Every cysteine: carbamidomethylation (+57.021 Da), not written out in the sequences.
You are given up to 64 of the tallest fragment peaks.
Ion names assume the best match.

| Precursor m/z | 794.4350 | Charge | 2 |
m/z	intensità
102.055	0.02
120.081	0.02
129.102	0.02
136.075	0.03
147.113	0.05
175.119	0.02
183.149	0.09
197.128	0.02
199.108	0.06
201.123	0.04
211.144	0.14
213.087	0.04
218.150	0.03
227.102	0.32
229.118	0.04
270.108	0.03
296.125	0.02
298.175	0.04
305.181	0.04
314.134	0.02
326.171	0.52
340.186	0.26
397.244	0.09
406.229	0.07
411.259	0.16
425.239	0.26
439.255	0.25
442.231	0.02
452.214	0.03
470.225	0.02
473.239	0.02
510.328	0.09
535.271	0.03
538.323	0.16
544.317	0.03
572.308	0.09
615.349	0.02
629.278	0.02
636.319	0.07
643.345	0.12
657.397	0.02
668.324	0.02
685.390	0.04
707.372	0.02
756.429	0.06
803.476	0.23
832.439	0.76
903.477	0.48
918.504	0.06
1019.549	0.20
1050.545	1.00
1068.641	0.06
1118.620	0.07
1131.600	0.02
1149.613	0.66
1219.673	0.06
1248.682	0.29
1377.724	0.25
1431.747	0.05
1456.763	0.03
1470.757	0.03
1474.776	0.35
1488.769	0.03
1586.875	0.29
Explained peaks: 147.11 y1 +K; 218.15 y2 +A; 305.18 y3 +S; 406.23 y4 +T; 535.27 y5 +E; 636.32 y6 +T; 832.44 y8 +PV; 903.48 y9 +A; 1050.55 y10 +F; 1149.61 y11 +V; 1248.68 y12 +V; 1377.72 y13 +E; 1474.78 y14 +P; 211.14 b2 +IP; 340.19 b3 +E; 439.26 b4 +V; 538.32 b5 +V; 685.39 b6 +F; 756.43 b7 +A; 129.10 y1-H2O; 201.12 y2-NH3; 1131.60 y11-H2O; 1456.76 y14-H2O; 183.15 a2; 411.26 a4; 510.33 a5; 657.40 a6; 197.13 internal-PV; 199.11 internal-PE-CO; 227.10 internal-PE; 229.12 internal-EV; 298.18 internal-PVT; 326.17 internal-PEV; 425.24 internal-PEVV; 572.31 internal-PEVVF; 643.35 internal-PEVVFA; 102.06 imm(E); 120.08 imm(F)
Candidates:
- IPEVVFAPVTETSAK	99%
Molecular formula: C73H118N16O23 | Monoisotopic mass: 1586.8556 Da | Explained intensity: 82% | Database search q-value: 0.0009

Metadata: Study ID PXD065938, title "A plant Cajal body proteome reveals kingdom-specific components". The sample was sourced from Nicotiana benthamiana. The proteins were cleaved with trypsin. Where isotope peaks gave a fragment's charge, it was converted to its singly charged m/z.